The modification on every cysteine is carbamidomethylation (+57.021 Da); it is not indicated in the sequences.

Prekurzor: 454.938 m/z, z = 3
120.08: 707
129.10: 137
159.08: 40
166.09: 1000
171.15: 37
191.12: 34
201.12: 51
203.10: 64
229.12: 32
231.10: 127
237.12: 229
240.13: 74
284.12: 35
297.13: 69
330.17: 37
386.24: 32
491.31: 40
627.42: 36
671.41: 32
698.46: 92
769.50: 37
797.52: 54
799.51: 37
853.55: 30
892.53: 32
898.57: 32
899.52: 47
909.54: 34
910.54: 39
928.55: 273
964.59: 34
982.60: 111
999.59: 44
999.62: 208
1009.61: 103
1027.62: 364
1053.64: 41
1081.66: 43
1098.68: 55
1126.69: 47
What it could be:
* KEKKLATEVVAF	0.99
PTMs: none | Monoisotopic mass: 1361.7919 Da | Bond coverage: 8 of 11 | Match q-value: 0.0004 | Protein: Electron transfer flavoprotein subunit beta (etfb-1, Q9TXI4) | Residues: 50-61 | Protein's organism: Caenorhabditis elegans | Residues the ladder does not order: K1-K3, K4-L5
Ion assignments: 166.09 y1 | 237.12 y2 | 386.24 b3 | 627.42 b5 | 698.46 b6 | 799.51 b7 | 928.55 b8 | 1027.62 b9 | 1126.69 b10 | 240.13 b2-H2O | 910.54 b8-H2O | 1009.61 b9-H2O | 999.62 a9 | 201.12 int EV-CO | 203.10 int TE-CO | 229.12 int EV | 231.10 int TE | 330.17 int TEV | 120.08 imm F

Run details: The sample under study is from Caenorhabditis elegans. Experimental condition: strain: syp-4::ha(ie29); gfp::cosa-1(meIs8); genotype: HA-tagged SYP-4, GFP-tagged COSA-1; material: meiotic nuclei from germline; time: young adult (48 hours after L1); medium: peptone-enriched nematode growth medium with E. coli OP50; treatment: bait: anti-HA antibody (SYP-4::HA); extract: anti-HA immunoprecipitation, in-gel digestion. Protease: chymotrypsin.